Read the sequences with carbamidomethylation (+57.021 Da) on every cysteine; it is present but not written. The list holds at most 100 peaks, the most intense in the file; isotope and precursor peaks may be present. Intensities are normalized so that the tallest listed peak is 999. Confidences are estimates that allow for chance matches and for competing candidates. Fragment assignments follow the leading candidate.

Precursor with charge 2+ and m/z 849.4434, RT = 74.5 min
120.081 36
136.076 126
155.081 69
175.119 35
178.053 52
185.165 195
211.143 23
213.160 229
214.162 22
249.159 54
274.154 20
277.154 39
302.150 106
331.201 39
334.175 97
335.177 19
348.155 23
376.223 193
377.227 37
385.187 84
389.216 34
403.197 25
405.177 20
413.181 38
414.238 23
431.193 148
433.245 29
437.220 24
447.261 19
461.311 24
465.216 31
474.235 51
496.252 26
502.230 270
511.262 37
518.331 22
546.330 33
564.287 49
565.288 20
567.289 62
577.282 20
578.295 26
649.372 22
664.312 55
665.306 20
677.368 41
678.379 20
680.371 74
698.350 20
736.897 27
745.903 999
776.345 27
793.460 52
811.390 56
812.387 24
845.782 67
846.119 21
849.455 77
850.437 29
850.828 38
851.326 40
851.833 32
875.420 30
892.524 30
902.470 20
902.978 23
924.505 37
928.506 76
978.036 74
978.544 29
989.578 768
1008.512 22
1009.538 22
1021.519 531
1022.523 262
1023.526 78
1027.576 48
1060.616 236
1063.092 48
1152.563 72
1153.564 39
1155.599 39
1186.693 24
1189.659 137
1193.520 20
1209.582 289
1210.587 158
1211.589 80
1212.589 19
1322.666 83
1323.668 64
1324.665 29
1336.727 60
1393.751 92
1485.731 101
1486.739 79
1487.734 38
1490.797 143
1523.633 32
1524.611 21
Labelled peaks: 120.081 is immonium F; 136.076 is immonium Y; 185.165 is a2; 213.160 is b2; 214.162 is b2 13C; 334.175 is int YLG; 335.177 is int YLG 13C; 376.223 is b3; 377.227 is b3 13C; 433.245 is int VYLG; 465.216 is int YLGM; 511.262 is y9++; 518.331 is a5; 546.330 is b5; 577.282 is y5; 649.372 is a6; 664.312 is y6; 677.368 is b6; 811.390 is y7; 812.387 is y7 13C; 1021.519 is y9; 1022.523 is y9 13C; 1023.526 is y9 13C2; 1152.563 is y10; 1153.564 is y10 13C; 1209.582 is y11; 1210.587 is y11 13C; 1211.589 is y11 13C2; 1212.589 is y11 13C3; 1322.666 is y12; 1323.668 is y12 13C; 1324.665 is y12 13C2; 1485.731 is y13; 1486.739 is y13 13C; 1487.734 is y13 13C2
Best match: IVYLGMPLFSSDEVK - 99%
Modifications: none | Precursor error: -1.4 ppm | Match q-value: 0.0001 | Source protein: Putative ATP-dependent Clp protease proteolytic subunit-like (clpR, P74466) | Protein positions: 32-46

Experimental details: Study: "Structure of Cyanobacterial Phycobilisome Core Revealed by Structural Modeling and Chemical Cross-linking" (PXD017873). Species sampled: Synechocystis sp. PCC 6803 substr. GT-S. Experimental condition: treatment: BS3 chemical cross-linking. Proteolysis: trypsin. The instrument used was Q Exactive HF.